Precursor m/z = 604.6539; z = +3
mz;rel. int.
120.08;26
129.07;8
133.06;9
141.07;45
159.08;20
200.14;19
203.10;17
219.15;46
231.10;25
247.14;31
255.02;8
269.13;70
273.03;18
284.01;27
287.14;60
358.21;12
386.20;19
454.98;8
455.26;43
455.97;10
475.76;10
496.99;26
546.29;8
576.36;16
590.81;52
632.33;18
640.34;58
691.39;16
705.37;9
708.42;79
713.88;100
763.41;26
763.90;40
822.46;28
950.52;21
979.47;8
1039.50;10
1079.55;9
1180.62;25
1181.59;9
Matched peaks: 133.06 (y1), 455.26 (y4), 708.42 (y6), 822.46 (y7), 950.52 (y8), 475.76 (y8^2), 1079.55 (y9), 1180.62 (y10), 590.81 (y10^2), 640.34 (y11^2), 713.88 (y12^2), 763.41 (y13^2), 159.08 (b2), 287.14 (b3), 386.20 (b4), 691.39 (y6-17), 705.37 (y12-17^2), 141.07 (b2-18), 269.13 (b3-18), 203.10 (TE-28 internal), 219.15 (VF-28 internal), 231.10 (TE internal), 247.14 (VF internal), 576.36 (PRPPK internal), 120.08 (immonium F), 763.90 (y13^2+i)
Assignment: GTQVFVTEQNPRPPKN (prob. 99%)
Error: +4.0 ppm; Backbone bonds with an ion: 11 of 15; Source protein: Signal-regulatory protein delta (SIRPD, Q9H106); Precursor neutral mass: 1810.940 Da

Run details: The specimen is from Homo sapiens. Dissociation method: HCD.